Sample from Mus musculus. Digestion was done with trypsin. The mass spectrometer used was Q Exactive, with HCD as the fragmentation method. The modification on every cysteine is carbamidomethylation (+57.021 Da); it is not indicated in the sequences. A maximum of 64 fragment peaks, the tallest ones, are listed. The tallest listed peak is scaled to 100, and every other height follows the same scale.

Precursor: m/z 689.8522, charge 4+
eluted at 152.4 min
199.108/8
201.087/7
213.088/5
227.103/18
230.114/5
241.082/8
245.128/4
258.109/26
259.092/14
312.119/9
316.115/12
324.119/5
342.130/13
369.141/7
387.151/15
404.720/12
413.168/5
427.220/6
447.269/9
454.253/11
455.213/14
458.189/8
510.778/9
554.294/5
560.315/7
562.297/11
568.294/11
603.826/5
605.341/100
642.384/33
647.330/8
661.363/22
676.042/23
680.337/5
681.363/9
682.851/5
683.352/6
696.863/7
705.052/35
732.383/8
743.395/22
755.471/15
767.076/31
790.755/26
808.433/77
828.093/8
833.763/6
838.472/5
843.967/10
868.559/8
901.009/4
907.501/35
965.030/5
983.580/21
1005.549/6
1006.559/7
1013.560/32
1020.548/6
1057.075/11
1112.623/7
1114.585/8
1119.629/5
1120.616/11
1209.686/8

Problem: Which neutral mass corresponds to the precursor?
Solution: Result 2755.380 Da; calc: (m/z − 1.00728) × 4.

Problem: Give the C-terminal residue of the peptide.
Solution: The residue is lysine (K).

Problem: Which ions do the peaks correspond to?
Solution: 447.269 (y4); 562.297 (y5 +D); 661.363 (y6 +V); 808.433 (y7 +F); 404.720 (y7++); 907.501 (y8 +V); 454.253 (y8++); 1120.616 (y10 +NV); 843.967 (y15++); 965.030 (y17++ +EL); 1013.560 (y18++ +P); 676.042 (y18+++); 1057.075 (y19++ +S); 705.052 (y19+++); 1114.585 (y20++ +D); 743.395 (y20+++); 767.076 (y21+++ +A); 790.755 (y22+++ +A); 833.763 (y23+++ +E); 258.109 (b3 +AGE); 387.151 (b4 +E); 458.189 (b5 +A); 369.141 (b4-H2O); 230.114 (a3); 199.108 (int. PE-CO); 201.087 (int. EA); 227.103 (int. PE); 241.082 (int. EE-H2O); 259.092 (int. EE); 316.115 (int. GEE); 427.220 (int. SPEL)

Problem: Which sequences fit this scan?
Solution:
  AGEEAADSPELPRDVVNVVFVDRSGK, 0.99

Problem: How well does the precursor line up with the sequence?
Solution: The calculated m/z comes out at 689.8517, for an error of +0.7 ppm.